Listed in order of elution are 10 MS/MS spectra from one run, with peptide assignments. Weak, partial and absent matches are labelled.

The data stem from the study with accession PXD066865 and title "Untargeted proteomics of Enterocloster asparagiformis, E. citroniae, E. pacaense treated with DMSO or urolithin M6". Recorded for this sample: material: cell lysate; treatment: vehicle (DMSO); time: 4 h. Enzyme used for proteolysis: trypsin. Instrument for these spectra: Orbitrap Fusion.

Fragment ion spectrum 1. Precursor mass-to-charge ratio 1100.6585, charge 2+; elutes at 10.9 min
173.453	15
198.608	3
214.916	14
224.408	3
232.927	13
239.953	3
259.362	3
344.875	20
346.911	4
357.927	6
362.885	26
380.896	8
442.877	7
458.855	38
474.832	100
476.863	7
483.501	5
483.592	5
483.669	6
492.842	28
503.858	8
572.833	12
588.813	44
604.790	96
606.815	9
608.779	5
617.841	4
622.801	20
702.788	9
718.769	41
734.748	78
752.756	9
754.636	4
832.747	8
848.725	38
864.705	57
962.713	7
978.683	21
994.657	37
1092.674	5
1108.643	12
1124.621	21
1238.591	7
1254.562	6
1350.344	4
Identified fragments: nothing assigned
Putative IDs: no peptide assigned
Observed mass: 2199.302 Da

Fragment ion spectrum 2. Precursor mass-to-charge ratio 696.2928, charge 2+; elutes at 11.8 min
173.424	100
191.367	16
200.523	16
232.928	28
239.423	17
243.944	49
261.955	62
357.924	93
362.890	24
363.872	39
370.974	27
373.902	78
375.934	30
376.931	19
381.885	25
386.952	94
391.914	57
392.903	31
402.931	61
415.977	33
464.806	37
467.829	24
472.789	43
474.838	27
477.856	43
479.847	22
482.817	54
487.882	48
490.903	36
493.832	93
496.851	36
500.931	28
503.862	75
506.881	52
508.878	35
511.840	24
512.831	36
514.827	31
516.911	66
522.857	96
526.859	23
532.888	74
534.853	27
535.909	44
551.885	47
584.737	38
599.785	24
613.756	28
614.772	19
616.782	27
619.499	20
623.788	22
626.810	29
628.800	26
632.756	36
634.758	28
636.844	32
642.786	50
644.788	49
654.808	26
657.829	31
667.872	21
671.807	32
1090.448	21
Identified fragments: nothing assigned
Putative IDs: none found
Observed mass: 1390.571 Da

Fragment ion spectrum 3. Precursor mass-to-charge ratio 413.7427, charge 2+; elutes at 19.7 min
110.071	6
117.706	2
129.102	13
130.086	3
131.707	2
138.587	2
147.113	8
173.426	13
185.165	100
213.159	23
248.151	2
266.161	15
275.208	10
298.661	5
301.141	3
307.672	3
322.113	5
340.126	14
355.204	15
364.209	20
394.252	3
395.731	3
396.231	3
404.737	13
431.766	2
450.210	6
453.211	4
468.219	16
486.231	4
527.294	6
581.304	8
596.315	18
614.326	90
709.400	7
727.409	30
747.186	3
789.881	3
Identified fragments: 147.11 = y1 +K | 275.21 = y2 +K | 527.29 = y4 +DH | 614.33 = y5 +S | 727.41 = y6 +L | 364.21 = y6²⁺ | 213.16 = b2 +VL | 129.10 = y1-H2O | 130.09 = y1-NH3 | 596.32 = y5-H2O | 298.66 = y5-H2O²⁺ | 709.40 = y6-H2O | 355.20 = y6-H2O²⁺ | 185.17 = a2 | 404.74 = p-H2O²⁺ | 266.16 = internal HK | 322.11 = internal SDH-H2O | 340.13 = internal SDH | 453.21 = internal LSDH | 468.22 = internal SDHK | 110.07 = imm(H)
Putative IDs: {"VLSDHKK": "very likely, 90%"}
Mass error: -0.0 ppm
Observed mass: 825.471 Da

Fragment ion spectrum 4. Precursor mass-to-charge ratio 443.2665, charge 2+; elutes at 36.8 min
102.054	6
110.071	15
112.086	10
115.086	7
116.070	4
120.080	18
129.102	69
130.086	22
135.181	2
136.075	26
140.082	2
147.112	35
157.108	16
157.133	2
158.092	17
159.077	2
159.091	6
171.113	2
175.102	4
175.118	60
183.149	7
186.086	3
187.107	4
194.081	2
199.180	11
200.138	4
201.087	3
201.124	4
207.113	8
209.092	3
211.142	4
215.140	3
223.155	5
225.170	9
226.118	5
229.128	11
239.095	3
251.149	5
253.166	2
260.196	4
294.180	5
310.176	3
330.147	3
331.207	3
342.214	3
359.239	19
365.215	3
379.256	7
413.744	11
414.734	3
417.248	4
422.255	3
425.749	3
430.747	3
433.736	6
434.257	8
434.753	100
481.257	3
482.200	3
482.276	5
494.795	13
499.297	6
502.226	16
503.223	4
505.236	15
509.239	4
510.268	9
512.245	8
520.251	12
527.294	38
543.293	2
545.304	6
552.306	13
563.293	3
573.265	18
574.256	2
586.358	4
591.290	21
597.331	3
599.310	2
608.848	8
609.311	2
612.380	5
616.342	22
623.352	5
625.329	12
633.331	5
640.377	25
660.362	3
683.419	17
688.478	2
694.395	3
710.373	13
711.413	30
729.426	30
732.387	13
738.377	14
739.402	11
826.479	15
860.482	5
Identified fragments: 175.12 = y1 +R | 359.24 = y3 +LA | 545.30 = y5 +GE | 616.34 = y6 +A | 729.43 = y7 +L | 365.22 = y7²⁺ | 527.29 = b5 | 640.38 = b6 +L | 711.41 = b7 +A | 157.11 = y1-H2O | 158.09 = y1-NH3 | 229.13 = y2-NH3 | 342.21 = y3-NH3 | 599.31 = y6-NH3 | 253.17 = b2-NH3 | 510.27 = b5-NH3 | 623.35 = b6-NH3 | 694.40 = b7-NH3 | 499.30 = a5 | 612.38 = a6 | 683.42 = a7 | 434.26 = p-H2O²⁺ | 434.75 = p-NH3²⁺ | 102.05 = imm(E) | 112.09 = imm(R-NH3)
Putative IDs: {"RLAGELAR": "very likely, 95%"}
Mass error: -0.8 ppm
Observed mass: 884.518 Da

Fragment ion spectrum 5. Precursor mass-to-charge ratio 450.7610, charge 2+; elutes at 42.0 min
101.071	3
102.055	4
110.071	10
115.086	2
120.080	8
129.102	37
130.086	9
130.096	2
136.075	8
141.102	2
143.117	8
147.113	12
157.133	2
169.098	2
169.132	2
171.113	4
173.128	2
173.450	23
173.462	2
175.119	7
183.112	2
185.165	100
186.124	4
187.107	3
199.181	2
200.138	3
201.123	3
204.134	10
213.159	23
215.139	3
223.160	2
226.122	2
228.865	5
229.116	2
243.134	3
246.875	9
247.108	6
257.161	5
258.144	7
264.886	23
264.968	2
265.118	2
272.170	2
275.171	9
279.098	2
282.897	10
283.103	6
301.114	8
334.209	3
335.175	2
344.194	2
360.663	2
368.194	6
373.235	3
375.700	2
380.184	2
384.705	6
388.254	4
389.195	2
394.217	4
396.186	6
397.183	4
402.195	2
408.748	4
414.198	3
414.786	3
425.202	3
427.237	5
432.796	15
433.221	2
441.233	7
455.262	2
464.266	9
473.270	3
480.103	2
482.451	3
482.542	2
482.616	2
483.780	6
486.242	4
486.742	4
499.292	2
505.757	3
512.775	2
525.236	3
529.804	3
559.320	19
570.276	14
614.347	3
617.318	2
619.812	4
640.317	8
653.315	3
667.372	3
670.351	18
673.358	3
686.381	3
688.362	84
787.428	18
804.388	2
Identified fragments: 147.11 = y1 +K | 275.17 = y2 +Q | 388.25 = y3 +L | 559.32 = y5 +GN | 688.36 = y6 +E | 787.43 = y7 +V | 394.22 = y7²⁺ | 213.16 = b2 +LV | 129.10 = y1-H2O | 130.09 = y1-NH3 | 257.16 = y2-H2O | 258.14 = y2-NH3 | 670.35 = y6-H2O | 185.17 = a2 | 201.12 = internal VE-CO | 229.12 = internal VE | 283.10 = internal EGN-H2O | 301.11 = internal EGN | 414.20 = internal EGNL | 101.07 = imm(Q) | 102.06 = imm(E)
Putative IDs: {"LVEGNLQK": "very likely, 90%"}
Mass error: -0.2 ppm
Taxon: [Clostridium] asparagiforme
Observed mass: 899.507 Da

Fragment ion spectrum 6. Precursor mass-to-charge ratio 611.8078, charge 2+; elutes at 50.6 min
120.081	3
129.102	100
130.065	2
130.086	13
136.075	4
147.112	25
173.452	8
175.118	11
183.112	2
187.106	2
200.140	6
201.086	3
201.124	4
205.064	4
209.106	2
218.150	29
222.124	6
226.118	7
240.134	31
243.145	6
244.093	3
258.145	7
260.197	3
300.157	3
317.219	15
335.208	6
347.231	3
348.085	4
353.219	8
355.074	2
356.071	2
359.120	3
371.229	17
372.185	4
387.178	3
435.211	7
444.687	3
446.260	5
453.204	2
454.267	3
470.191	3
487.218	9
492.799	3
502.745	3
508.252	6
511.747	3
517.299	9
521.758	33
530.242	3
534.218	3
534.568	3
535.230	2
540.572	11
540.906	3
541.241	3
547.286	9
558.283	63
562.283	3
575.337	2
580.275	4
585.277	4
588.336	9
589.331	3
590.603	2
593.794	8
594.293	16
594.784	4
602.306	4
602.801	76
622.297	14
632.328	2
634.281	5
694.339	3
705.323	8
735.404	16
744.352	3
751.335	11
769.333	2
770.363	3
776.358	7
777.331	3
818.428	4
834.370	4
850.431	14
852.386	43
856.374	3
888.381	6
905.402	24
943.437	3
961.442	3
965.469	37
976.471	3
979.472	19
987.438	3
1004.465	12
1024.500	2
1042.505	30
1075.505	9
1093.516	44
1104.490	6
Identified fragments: 175.12 = y1 +R | 508.25 = y4 +GFE | 622.30 = y5 +N | 751.34 = y6 +E | 852.39 = y7 +T | 965.47 = y8 +L | 547.29 = y9²⁺ +K | 258.15 = b2 +EK | 371.23 = b3 +L | 834.37 = y7-H2O | 240.13 = b2-H2O | 353.22 = b3-H2O | 454.27 = b4-H2O | 602.80 = p-H2O²⁺ | 120.08 = imm(F)
Putative IDs: {"EKLTENGFER": "near certain, 98%"}
Mass error: +1.7 ppm
Observed mass: 1221.601 Da
Further peaks fit a co-eluting peptide: KNEDFAAEVAK [z=2] - 147.11 = y1 | 218.15 = y2 | 243.15 = b2 | 317.22 = y3 | 372.19 = b3 | 446.26 = y4 | 487.22 = b4 | 517.30 = y5 | 588.34 = y6 | 634.28 = b5 | 705.32 = b6 | 735.40 = y7 | 776.36 = b7 | 850.43 = y8 | 905.40 = b8 | 979.47 = y9 | 1004.47 = b9 | 1075.51 = b10 | 1093.52 = y10

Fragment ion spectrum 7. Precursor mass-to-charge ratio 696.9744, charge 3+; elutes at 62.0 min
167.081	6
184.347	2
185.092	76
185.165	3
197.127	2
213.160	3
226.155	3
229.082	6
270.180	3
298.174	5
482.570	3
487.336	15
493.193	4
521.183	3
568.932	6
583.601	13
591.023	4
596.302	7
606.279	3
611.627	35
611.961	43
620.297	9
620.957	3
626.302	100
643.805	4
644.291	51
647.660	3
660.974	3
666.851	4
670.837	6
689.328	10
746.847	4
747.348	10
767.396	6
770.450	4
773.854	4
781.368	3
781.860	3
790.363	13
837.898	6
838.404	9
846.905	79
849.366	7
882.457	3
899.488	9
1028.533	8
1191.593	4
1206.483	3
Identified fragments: nothing assigned
Putative IDs: unknown
Observed mass: 2087.901 Da

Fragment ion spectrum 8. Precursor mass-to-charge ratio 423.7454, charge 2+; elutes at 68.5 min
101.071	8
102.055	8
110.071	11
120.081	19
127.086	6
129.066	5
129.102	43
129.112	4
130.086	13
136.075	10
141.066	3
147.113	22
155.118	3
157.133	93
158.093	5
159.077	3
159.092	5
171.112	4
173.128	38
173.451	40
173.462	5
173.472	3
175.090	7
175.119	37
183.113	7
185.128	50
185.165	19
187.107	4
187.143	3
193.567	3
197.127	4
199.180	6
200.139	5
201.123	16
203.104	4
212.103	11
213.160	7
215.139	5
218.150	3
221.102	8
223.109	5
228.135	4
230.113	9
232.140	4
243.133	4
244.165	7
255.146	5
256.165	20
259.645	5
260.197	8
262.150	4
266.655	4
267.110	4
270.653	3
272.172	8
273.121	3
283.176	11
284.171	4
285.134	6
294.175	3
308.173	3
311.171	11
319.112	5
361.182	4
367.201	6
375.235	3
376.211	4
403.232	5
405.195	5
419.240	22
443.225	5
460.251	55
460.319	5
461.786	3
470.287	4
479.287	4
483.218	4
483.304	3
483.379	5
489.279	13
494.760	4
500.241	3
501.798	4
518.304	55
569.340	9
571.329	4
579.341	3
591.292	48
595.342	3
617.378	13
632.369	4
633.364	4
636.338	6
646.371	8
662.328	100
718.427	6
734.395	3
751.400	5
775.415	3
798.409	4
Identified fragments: 175.12 = y1 +R | 272.17 = y2 +P | 419.24 = y3 +F | 518.30 = y4 +V | 617.38 = y5 +V | 718.43 = y6 +T | 129.07 = b2 +GA | 230.11 = b3 +T | 158.09 = y1-NH3 | 255.15 = y2-NH3 | 212.10 = b3-H2O | 311.17 = b4-H2O | 101.07 = a2 | 120.08 = imm(F) | 129.11 = imm(R)
Putative IDs: {"GATVVFPR": "very likely, 95%"}
Mass error: +0.4 ppm
Taxon: [Clostridium] asparagiforme
Observed mass: 845.476 Da

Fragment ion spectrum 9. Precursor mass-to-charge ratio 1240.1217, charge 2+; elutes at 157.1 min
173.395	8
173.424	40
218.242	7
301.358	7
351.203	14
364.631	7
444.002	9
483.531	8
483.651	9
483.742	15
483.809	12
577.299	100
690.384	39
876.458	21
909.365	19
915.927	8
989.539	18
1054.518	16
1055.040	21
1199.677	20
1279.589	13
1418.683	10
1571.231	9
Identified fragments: nothing assigned
Putative IDs: not identified
Observed mass: 2478.229 Da

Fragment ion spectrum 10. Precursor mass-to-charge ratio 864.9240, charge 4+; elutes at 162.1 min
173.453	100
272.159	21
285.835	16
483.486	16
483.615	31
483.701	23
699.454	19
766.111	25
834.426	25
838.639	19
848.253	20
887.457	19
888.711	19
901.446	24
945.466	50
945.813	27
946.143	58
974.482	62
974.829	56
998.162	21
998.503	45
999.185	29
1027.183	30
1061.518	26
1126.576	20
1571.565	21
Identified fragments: nothing assigned
Putative IDs: none found
Observed mass: 3455.667 Da